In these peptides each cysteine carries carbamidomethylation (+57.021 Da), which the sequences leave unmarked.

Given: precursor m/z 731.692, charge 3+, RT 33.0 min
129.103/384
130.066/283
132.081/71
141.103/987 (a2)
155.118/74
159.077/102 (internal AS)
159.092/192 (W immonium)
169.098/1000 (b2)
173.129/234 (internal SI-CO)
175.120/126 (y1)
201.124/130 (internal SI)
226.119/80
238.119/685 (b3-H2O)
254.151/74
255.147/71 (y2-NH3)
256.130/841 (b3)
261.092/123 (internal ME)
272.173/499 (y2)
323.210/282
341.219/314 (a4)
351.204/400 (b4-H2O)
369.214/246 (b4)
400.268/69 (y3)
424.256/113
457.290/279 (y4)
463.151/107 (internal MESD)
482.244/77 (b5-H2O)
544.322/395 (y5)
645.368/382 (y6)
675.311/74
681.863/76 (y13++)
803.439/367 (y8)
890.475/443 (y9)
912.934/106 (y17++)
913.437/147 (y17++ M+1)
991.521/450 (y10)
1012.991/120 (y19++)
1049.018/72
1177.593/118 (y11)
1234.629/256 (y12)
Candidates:
#1 PASIMESDKGWTSASTSGKPR 0.99
Mods: none | Chemical formula: C92H149N27O33S | Explained intensity: 86% | Taxon: Homo sapiens | Measured neutral mass: 2192.054 Da | Order not fixed by the main ion series: P1-A2, M5-D8, A14-S15

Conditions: Origin (species): Homo sapiens. Proteins were proteolysed with trypsin. The data were collected using HCD fragmentation.